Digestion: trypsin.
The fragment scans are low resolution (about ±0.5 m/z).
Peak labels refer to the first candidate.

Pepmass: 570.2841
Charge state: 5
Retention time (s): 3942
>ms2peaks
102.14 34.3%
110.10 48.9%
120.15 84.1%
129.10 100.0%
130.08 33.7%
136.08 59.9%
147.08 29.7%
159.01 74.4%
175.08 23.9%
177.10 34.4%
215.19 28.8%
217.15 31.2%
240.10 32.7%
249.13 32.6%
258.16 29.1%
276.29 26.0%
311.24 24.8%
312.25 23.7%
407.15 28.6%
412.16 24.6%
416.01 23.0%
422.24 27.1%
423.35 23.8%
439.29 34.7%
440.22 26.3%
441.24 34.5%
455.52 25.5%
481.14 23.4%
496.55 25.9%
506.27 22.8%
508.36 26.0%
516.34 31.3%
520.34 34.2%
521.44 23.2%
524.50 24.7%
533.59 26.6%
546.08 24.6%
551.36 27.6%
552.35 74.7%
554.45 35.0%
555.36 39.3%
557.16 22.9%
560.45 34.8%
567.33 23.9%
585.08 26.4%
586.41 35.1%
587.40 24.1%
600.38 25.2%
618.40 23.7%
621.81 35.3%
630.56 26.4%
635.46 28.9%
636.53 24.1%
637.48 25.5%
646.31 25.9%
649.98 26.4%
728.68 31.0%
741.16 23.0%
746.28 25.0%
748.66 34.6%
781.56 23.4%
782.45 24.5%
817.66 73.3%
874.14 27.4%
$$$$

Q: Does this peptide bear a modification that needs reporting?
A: Nope.

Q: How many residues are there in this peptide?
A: It has 23 residues.

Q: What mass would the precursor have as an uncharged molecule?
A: It is 2846.384 Da, since (m/z − 1.00728) × 5 gives that value.

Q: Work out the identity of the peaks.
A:
147.08 → y1+ +K
276.29 → y2+ +E
407.15 → y3+ +M
520.34 → y4+ +L
635.46 → y5+ +D
782.45 → y6+ +F
817.66 → y13++
874.14 → y14++ +I
258.16 → b2+ +EK
586.41 → b5+ +AQE
551.36 → b9++
129.10 → y1-H2O+
618.40 → y5-NH3+
311.24 → b3-H2O+
439.29 → b4-H2O+
102.14 → a1+
110.10 → H immonium
120.15 → F immonium
159.01 → W immonium

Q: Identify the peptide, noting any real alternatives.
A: EKAQELSEWIHQLESEKFDLMEK
Estimated confidence: 0.99

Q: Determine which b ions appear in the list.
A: b2, b5 and b9.

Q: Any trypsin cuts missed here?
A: Missed cleavage count: 2; located after K2 and K17.